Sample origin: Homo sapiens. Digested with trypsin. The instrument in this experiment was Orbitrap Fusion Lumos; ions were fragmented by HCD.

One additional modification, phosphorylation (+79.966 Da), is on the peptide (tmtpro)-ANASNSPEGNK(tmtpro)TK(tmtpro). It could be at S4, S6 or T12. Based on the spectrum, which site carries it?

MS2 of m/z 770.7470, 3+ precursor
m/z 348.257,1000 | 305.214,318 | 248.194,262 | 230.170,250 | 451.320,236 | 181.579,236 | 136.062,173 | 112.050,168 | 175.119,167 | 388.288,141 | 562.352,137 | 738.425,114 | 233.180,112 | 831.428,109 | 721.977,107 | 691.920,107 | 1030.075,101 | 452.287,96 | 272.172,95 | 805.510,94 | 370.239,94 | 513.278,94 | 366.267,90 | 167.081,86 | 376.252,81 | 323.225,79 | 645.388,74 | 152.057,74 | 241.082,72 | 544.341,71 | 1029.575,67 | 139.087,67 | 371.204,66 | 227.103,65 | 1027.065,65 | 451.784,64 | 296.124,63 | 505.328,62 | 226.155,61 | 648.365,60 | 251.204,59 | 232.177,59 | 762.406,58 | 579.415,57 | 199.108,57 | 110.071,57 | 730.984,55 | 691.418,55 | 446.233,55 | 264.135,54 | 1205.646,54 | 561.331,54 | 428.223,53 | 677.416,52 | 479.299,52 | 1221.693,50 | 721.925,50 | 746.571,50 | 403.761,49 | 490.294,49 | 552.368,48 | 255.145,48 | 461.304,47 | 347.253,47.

The modification is on S6: (tmtpro)-ANASNS(ph)PEGNK(tmtpro)TK(tmtpro). Localization to S6 is in line with b4 at 648.365 and b5 at 762.406; localization to S4 is not. There is a fit between y2 at 552.368 and y7²⁺ at 691.418 and S6, and none between y2 at 552.368 and y7²⁺ at 691.418 and T12.

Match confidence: 0.99
Marked peaks: y1 451.320 | y2 552.368 | y7²⁺ 691.418 | b1 376.252 | b2 490.294 | b3 561.331 | b4 648.365 | b5 762.406 | b6-H3PO4 831.428 | a1 348.257 | whole tag 305.214